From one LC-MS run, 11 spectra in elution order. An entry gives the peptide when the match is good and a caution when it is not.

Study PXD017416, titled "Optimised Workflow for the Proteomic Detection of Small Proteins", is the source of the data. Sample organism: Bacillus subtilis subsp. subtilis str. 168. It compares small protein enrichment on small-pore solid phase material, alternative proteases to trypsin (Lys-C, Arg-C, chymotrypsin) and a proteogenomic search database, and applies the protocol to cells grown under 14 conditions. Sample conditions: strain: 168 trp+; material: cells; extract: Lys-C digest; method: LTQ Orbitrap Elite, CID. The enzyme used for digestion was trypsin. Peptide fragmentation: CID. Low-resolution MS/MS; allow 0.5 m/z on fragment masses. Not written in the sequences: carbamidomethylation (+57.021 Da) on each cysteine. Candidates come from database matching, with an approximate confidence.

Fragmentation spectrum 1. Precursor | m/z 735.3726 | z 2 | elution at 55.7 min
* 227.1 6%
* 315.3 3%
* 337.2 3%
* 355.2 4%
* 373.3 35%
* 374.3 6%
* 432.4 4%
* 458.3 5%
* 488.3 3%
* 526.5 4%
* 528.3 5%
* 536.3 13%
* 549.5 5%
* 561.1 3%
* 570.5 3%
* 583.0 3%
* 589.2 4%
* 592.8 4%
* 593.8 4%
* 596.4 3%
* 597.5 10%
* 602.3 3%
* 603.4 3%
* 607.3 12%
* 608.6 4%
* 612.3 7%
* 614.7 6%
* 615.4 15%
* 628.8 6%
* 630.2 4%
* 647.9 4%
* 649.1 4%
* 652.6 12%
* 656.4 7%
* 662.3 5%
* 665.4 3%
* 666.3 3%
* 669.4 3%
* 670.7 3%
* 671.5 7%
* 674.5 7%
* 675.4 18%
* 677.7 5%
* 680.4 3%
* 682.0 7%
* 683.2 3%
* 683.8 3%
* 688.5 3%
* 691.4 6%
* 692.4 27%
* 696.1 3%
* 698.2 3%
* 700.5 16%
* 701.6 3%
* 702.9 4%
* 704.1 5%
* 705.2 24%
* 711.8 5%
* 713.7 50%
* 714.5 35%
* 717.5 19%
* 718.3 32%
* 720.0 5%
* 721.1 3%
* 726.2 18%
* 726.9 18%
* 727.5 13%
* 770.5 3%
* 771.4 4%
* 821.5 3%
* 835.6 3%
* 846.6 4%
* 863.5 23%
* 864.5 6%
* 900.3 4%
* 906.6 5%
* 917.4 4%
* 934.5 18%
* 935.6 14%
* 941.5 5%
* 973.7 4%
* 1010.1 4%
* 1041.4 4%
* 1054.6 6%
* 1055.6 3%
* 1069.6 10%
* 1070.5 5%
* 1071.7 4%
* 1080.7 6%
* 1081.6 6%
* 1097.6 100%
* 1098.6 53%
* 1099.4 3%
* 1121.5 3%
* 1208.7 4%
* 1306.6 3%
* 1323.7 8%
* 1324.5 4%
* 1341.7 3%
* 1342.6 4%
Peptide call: (+43.01)-SIRNSVYAYPEK
Confidence: medium
Ion assignments:
y3: 373.3
y4: 536.3
y5: 607.3
y6: 770.5
b6: 700.5
b7: 863.5
b8: 934.5
b9: 1097.6
b11: 1323.7
y10-H2O: 1208.7
b7-NH3: 846.6
b8-NH3: 917.4
b9-NH3: 1080.7
b11-NH3: 1306.6
a9: 1069.6
precursor-H2O^2: 726.2
y3 M+1: 374.3
b6 M+1: 701.6
b7 M+1: 864.5
b8 M+1: 935.6
b9 M+1: 1098.6
b11 M+1: 1324.5

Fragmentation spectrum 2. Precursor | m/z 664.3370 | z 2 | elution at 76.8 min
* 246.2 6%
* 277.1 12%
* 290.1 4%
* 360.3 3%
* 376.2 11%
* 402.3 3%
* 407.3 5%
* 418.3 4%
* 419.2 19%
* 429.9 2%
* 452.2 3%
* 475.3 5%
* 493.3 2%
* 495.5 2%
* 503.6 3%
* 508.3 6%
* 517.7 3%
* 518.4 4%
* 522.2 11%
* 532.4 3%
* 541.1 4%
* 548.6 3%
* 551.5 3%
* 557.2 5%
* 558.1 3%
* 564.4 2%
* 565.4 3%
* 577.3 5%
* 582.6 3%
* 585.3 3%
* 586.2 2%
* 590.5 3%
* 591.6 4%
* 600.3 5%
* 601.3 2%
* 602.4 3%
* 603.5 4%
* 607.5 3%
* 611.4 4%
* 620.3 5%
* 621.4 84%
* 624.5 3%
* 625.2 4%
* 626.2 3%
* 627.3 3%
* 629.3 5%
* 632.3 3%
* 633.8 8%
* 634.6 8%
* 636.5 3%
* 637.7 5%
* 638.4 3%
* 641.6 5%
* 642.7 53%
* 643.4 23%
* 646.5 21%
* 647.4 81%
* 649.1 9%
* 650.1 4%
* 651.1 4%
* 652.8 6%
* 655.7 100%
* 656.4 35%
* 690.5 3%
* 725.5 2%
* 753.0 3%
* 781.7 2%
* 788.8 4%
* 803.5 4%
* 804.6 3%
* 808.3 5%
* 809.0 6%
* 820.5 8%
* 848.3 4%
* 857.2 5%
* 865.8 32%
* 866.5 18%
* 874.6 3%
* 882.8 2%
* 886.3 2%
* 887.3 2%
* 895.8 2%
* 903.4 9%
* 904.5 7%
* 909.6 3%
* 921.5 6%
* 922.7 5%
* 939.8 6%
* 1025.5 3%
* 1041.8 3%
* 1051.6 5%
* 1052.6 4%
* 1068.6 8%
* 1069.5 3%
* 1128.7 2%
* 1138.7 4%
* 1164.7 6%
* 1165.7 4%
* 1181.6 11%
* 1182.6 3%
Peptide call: (+43.01)-RETFNETFLK
Confidence: low
Ion assignments:
y3: 407.3
y4: 508.3
y6^2: 376.2
b4: 577.3
b6: 820.5
b7: 921.5
b8: 1068.6
b9: 1181.6
b6-NH3: 803.5
b7-H2O: 903.4
b8-NH3: 1051.6
b9-NH3: 1164.7
a3: 402.3
precursor-H2O^2: 655.7
b8-NH3 M+1: 1052.6
b8 M+1: 1069.5
b9-NH3 M+1: 1165.7
b9 M+1: 1182.6

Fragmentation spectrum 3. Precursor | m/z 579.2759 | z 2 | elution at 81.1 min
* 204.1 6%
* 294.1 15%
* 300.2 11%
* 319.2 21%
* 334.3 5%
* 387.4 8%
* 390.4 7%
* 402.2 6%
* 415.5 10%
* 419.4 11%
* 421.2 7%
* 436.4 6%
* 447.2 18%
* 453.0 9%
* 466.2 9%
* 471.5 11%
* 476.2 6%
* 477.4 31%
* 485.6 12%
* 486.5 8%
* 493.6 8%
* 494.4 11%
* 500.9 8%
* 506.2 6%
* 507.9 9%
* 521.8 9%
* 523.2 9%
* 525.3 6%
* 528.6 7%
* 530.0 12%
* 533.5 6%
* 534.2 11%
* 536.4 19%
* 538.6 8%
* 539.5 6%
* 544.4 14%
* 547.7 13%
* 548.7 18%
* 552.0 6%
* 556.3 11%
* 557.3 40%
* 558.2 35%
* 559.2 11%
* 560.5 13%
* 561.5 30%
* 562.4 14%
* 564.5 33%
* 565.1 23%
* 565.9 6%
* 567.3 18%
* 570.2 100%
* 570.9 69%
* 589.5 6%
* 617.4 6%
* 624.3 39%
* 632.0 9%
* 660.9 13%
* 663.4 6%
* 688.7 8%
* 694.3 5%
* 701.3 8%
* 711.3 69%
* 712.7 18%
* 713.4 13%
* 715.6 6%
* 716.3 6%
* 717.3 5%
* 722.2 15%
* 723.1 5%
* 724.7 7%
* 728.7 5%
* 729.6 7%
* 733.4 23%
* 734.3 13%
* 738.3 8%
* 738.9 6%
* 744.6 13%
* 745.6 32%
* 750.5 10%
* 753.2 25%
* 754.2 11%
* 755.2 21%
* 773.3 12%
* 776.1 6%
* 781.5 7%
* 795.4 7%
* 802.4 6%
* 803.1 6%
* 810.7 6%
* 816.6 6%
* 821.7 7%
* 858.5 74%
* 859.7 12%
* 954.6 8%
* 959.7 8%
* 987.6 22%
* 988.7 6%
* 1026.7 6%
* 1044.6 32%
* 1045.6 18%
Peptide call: IGEFSFSAN(+0.98)GK
Confidence: high
Ion assignments:
y2: 204.1
y3: 319.2
y4: 390.4
y5: 477.4
y6: 624.3
y7: 711.3
y8: 858.5
y9: 987.6
y9^2: 494.4
y10: 1044.6
b3: 300.2
b4: 447.2
b5: 534.2
b9: 954.6
y7-NH3: 694.3
b6-H2O: 663.4
a4: 419.4
precursor-H2O^2: 570.2
y8 M+1: 859.7
y9 M+1: 988.7
y10 M+1: 1045.6

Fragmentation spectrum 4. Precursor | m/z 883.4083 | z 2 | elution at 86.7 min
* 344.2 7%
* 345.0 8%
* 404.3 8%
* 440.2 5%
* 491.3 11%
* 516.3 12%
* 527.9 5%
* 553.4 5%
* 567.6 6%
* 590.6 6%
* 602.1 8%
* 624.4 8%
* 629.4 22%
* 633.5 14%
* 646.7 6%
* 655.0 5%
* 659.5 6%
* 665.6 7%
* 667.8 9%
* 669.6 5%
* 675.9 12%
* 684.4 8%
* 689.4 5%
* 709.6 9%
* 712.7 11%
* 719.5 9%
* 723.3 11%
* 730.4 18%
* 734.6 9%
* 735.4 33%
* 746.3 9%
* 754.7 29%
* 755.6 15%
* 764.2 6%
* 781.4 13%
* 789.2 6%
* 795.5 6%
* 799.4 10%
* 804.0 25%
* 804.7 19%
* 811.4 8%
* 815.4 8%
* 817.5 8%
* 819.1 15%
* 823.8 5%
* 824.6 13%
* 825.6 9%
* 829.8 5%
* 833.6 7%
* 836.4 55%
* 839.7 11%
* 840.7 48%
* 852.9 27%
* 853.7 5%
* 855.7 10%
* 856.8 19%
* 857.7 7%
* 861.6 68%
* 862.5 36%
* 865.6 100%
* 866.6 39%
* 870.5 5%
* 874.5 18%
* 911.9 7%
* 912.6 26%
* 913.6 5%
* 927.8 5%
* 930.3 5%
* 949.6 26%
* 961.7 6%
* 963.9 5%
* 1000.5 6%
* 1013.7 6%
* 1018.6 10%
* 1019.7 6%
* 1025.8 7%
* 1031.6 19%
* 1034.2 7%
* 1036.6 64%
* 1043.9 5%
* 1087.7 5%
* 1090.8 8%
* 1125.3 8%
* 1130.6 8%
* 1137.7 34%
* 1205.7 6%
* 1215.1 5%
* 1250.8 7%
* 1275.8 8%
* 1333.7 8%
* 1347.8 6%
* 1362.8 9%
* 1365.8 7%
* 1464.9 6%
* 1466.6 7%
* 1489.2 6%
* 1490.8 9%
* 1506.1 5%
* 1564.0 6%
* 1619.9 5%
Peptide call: (+43.01)-GAQTDLTSLTDESQEK
Confidence: medium
Ion assignments:
y3: 404.3
y4: 491.3
y6: 735.4
y7: 836.4
y8: 949.6
y9: 1036.6
y10: 1137.7
y11: 1250.8
y12: 1365.8
y15^2: 833.6
b5: 516.3
b6: 629.4
b7: 730.4
b8: 817.5
b10: 1031.6
b12: 1275.8
b13: 1362.8
b14: 1490.8
b15: 1619.9
y9-H2O: 1018.6
y15-H2O^2: 824.6
b8-H2O: 799.4
b9-H2O: 912.6
b10-H2O: 1013.7
precursor-H2O^2: 874.5
y9-H2O M+1: 1019.7

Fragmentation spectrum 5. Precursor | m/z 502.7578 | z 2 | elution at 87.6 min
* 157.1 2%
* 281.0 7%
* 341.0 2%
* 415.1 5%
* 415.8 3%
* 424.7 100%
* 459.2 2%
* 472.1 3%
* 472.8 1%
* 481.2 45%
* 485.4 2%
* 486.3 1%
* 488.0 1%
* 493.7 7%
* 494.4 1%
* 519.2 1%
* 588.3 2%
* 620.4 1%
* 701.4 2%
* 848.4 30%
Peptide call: (+43.01)-IPMTSDGLK
Confidence: low
Ion assignments:
y8: 848.4
y8^2: 424.7
b1: 157.1
b4: 486.3
y4-NH3: 415.1
y8-H2O^2: 415.8
precursor-H2O^2: 493.7

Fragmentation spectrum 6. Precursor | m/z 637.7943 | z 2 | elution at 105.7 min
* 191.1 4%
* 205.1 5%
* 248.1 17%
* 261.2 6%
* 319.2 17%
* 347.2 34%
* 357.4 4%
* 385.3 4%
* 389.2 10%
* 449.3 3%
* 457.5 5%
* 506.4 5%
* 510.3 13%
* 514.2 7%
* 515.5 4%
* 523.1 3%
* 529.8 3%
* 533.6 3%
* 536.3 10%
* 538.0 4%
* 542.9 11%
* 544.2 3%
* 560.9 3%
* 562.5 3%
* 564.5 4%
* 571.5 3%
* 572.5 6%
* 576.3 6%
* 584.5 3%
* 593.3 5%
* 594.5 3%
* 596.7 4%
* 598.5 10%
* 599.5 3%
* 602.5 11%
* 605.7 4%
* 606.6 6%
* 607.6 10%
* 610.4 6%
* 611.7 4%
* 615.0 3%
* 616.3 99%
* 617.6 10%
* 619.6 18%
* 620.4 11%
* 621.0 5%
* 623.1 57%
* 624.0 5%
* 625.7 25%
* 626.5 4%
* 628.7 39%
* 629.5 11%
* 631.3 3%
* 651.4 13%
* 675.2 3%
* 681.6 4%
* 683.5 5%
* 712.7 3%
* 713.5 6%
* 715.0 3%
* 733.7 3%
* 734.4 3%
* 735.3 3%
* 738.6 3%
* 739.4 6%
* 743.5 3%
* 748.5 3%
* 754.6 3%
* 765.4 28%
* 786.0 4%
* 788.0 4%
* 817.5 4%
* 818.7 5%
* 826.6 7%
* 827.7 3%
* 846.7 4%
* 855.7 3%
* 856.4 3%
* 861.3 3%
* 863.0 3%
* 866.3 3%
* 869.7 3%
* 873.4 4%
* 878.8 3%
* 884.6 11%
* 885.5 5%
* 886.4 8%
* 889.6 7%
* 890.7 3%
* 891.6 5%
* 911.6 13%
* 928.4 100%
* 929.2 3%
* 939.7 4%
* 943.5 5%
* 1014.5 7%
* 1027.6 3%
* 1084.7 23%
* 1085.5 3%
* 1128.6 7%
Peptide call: (+43.01)-FGVYNDFGANK
Confidence: fairly high
Ion assignments:
y2: 261.2
y4: 389.2
y5: 536.3
y6: 651.4
y7: 765.4
y8: 928.4
y9: 1027.6
y10^2: 542.9
b1: 191.1
b2: 248.1
b3: 347.2
b4: 510.3
b6: 739.4
b7: 886.4
b8: 943.5
b9: 1014.5
b10: 1128.6
a3: 319.2
precursor-H2O^2: 628.7

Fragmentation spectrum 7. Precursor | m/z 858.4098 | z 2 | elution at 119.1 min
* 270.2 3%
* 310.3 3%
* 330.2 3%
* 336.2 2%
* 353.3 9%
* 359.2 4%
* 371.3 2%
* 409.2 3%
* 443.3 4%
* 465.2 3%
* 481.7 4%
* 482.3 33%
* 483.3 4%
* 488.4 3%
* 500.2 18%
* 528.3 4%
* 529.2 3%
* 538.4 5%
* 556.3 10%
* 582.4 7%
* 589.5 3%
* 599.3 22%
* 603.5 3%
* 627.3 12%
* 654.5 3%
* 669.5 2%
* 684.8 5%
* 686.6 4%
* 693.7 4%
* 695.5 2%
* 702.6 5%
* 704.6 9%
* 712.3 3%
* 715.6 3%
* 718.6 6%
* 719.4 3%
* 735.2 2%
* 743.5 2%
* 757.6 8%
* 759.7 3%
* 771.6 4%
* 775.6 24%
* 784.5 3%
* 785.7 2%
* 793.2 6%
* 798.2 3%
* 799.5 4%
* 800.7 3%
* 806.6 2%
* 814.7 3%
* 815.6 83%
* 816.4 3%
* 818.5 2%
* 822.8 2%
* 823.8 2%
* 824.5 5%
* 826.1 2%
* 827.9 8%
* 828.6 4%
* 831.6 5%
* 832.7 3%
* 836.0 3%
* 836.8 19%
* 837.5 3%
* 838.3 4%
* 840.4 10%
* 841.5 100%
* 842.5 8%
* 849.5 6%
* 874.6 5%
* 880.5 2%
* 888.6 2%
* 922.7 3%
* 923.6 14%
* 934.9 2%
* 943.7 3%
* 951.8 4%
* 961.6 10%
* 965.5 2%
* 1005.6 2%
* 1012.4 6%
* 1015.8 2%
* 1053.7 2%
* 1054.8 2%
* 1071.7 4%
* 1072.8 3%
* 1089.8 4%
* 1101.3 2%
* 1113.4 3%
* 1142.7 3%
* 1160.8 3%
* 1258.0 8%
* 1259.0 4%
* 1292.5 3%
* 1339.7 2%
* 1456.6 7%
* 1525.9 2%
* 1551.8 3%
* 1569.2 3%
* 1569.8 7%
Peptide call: (+43.01)-SYDFAQSVATDEVLK
Confidence: fairly high
Ion assignments:
y3: 359.2
y4: 488.4
y5: 603.5
y6: 704.6
y7: 775.6
y8: 874.6
y9: 961.6
y10: 1089.8
y11: 1160.8
b3: 409.2
b4: 556.3
b5: 627.3
b9: 1012.4
b14: 1569.8
y7-H2O: 757.6
y9-H2O: 943.7
y10-H2O: 1071.7
y11-H2O: 1142.7
b4-H2O: 538.4
b7-H2O: 824.5
b8-H2O: 923.6
b12-H2O: 1339.7
b14-H2O: 1551.8
a4: 528.3
a5: 599.3

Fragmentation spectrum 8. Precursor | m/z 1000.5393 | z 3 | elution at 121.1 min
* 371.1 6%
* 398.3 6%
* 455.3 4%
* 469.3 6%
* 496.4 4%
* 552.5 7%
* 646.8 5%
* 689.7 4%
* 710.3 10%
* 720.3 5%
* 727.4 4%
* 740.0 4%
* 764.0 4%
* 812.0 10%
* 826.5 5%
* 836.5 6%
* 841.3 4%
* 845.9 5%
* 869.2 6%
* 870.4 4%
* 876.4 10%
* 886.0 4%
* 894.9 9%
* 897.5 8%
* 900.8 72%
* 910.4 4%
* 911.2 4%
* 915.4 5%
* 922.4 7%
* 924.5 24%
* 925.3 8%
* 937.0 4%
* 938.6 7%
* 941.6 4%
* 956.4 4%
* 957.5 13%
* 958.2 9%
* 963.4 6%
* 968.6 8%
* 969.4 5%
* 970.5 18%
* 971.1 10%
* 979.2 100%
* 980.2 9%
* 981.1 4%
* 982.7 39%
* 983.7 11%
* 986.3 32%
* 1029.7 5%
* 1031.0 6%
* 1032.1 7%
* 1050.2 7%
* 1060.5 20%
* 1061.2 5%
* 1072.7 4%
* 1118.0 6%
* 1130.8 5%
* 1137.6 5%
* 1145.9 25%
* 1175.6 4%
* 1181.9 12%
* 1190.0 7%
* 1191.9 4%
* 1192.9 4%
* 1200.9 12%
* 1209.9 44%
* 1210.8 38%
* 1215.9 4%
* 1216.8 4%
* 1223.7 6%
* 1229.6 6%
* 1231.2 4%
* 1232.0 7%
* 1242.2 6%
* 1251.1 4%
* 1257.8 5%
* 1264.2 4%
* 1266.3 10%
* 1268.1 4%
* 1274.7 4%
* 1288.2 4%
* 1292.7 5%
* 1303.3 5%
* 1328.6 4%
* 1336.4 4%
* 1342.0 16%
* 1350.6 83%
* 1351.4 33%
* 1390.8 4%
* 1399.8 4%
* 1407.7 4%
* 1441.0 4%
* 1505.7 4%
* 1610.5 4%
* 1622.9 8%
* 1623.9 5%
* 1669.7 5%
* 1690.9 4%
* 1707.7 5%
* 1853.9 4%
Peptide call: (+43.01)-SVAPALGAGNGVVLKPHEETPICGGTLIAK
Confidence: very low
Ion assignments:
y10: 1029.7
y15: 1622.9
y15^2: 812.0
y16^2: 876.4
y20^2: 1060.5
y22^2: 1145.9
y24^2: 1209.9
y25^2: 1266.3
y27^2: 1350.6
y27^3: 900.8
y28^3: 924.5
y29^3: 957.5
b4: 398.3
b5: 469.3
b8: 710.3
b11: 938.6
b20^2: 986.3
y24-H2O^2: 1200.9
y15 M+1: 1623.9

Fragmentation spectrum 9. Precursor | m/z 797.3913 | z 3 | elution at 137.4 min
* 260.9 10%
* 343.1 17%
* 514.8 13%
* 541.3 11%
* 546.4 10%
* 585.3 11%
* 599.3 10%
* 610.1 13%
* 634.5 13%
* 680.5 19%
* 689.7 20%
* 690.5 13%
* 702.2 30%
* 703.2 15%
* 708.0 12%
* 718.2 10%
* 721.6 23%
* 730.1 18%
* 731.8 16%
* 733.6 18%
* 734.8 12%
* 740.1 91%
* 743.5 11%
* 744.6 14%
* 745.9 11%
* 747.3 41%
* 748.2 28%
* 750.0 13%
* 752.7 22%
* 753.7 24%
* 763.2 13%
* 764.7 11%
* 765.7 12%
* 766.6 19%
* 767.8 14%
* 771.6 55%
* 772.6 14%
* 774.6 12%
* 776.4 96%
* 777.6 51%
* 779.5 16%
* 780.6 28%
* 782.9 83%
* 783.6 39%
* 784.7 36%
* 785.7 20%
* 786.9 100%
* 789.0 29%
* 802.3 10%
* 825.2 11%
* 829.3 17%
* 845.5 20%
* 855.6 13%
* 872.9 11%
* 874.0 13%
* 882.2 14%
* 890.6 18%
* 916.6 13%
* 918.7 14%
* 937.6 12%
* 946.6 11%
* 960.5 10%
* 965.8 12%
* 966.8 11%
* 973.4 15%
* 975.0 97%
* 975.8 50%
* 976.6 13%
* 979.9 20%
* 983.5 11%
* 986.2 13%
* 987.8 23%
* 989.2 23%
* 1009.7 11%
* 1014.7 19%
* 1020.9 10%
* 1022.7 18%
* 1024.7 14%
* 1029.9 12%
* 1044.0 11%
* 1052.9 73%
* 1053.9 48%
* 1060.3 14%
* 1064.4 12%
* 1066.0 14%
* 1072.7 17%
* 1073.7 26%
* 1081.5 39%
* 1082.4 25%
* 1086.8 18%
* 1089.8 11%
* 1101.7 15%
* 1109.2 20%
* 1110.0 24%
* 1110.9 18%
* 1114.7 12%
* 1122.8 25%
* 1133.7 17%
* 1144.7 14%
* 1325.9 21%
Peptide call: (+43.01)-TM(+15.99)EERLANEILDAANNTGAAVK
Confidence: very low
Ion assignments:
y6: 546.4
y8: 774.6
y9: 845.5
y10: 916.6
y12: 1144.7
b11^2: 680.5
b17^2: 973.4
b21^2: 1122.8
b6-NH3: 802.3

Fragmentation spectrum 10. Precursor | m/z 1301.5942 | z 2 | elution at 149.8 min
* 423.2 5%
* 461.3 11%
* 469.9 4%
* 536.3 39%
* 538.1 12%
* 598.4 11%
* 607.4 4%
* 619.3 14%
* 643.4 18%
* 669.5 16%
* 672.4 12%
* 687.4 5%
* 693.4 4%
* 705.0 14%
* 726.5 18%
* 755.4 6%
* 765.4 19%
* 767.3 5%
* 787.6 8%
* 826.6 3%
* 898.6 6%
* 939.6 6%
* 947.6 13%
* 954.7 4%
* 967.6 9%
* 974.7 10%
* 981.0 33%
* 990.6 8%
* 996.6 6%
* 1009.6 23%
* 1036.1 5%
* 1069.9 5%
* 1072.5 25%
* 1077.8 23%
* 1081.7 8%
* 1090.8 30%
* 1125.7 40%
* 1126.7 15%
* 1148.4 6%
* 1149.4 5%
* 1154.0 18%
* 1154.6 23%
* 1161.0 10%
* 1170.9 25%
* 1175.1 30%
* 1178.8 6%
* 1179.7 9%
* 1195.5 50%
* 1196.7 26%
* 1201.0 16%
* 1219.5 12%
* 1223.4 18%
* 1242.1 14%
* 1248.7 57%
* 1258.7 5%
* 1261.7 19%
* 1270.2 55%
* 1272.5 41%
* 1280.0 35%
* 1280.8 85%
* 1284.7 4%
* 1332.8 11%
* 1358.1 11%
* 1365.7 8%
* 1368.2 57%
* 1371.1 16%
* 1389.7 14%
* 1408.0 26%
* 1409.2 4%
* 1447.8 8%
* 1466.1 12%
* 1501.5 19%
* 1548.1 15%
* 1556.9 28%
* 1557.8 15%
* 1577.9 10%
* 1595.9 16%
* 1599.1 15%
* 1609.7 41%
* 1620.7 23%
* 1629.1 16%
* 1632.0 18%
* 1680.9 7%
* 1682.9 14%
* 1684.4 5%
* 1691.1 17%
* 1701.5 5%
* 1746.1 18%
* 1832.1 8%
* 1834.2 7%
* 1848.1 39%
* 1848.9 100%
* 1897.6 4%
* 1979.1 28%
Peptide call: unassigned

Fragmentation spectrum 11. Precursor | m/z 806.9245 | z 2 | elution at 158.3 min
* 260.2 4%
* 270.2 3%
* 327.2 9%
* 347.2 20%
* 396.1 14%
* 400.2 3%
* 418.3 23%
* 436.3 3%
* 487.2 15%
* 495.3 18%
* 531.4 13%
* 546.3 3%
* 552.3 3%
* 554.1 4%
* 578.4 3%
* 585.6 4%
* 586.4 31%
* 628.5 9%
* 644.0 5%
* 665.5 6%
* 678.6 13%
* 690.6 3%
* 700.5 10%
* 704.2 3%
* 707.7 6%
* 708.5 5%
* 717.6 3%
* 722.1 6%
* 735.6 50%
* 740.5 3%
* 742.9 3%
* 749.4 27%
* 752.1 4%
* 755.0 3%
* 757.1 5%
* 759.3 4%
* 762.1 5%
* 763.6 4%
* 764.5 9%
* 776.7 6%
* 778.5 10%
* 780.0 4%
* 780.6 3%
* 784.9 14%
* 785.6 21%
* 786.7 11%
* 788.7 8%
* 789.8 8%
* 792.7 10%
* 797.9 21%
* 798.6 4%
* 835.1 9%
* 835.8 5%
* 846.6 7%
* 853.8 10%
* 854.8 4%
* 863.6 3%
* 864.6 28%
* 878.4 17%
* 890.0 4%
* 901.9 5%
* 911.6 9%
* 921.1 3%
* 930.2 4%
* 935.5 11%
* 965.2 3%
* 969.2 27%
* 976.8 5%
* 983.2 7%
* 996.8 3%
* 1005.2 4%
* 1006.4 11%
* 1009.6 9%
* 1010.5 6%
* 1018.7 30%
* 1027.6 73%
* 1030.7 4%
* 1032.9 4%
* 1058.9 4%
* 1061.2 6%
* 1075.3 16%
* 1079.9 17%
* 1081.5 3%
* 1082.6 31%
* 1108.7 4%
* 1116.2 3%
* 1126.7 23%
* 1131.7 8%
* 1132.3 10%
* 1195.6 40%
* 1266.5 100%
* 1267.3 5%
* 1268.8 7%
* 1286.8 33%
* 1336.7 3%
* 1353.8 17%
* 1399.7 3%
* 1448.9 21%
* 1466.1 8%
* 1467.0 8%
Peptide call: (+43.01)-GLLCVYEGFLASLK
Confidence: fairly high
Ion assignments:
y2: 260.2
y3: 347.2
y4: 418.3
y5: 531.4
y6: 678.6
y7: 735.6
y8: 864.6
y9: 1027.6
y10: 1126.7
y11: 1286.8
y11^2: 644.0
y12: 1399.7
y12^2: 700.5
y13^2: 757.1
b3: 327.2
b4: 487.2
b5: 586.4
b6: 749.4
b7: 878.4
b8: 935.5
b9: 1082.6
b10: 1195.6
b11: 1266.5
b12: 1353.8
b13: 1467.0
y4-H2O: 400.2
y7-H2O: 717.6
y8-H2O: 846.6
y9-H2O: 1009.6
y10-H2O: 1108.7
b13-H2O: 1448.9
precursor-H2O^2: 797.9